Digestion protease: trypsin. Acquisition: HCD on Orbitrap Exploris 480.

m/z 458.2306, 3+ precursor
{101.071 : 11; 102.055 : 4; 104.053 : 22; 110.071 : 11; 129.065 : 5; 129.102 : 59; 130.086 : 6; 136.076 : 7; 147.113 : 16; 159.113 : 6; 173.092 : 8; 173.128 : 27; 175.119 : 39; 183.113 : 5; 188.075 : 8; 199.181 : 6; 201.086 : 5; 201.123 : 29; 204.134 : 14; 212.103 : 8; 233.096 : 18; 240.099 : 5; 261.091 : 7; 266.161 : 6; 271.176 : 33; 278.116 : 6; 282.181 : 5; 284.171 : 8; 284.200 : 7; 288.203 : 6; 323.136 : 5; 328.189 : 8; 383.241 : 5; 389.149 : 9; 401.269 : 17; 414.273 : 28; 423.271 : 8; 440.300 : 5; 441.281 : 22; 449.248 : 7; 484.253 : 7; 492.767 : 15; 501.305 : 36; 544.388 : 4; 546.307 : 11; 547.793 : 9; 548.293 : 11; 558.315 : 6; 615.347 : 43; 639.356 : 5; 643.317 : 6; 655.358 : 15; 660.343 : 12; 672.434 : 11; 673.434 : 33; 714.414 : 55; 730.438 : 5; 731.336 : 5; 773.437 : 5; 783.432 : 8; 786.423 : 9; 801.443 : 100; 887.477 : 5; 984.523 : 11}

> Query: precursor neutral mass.
It is 1371.670 Da, since (m/z − 1.00728) × 3 gives that value.

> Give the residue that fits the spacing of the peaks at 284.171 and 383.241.
Between the peaks lies a gap of 99.070, matching valine (V), for which the residue mass is 99.068.

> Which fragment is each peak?
147.113 y1, 284.171 y2, 383.241 y3, 546.307 y4, 660.343 y5, 773.437 y6, 887.477 y7, 984.523 y8, 492.767 y8^2, 261.091 b2, 389.149 b3, 129.102 y1-H2O, 130.086 y1-NH3, 266.161 y2-H2O, 643.317 y5-NH3, 484.253 y8-NH3^2, 548.293 y9-NH3^2, 233.096 a2, 101.071 Imm-Q, 102.055 Imm-E, 104.053 Imm-M, 110.071 Imm-H, 136.076 Imm-Y

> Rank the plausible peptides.
MEQPNLNYVHK
Certainty: secure, 99%
Apparently also in the isolation window: ISVNSPIGK (2+, m/z 457.77): 201.123 b2, 204.134 y2, 414.273 y4, 501.305 y5, 615.347 y6, 714.414 y7, 801.443 y8